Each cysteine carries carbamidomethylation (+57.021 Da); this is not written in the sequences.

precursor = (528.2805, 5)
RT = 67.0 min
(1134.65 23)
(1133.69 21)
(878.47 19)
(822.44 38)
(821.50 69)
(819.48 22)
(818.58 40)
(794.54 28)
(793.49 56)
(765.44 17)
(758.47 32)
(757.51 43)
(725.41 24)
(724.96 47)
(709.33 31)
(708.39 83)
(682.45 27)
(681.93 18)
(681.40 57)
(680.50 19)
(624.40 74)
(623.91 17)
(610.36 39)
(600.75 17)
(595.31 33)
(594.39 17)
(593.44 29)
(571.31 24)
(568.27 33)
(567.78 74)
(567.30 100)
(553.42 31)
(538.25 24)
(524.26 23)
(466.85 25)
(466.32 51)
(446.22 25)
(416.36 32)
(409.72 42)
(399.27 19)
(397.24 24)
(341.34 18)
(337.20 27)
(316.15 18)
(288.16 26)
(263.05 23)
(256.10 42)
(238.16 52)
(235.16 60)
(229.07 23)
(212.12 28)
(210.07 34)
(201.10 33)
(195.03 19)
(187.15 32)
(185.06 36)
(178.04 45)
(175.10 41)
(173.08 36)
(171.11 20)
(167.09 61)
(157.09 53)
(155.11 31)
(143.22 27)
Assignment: no reliable match

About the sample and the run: The enzyme used for digestion was trypsin. The experiment used HCD for fragmentation. The fragment scans are low resolution (about ±0.5 m/z).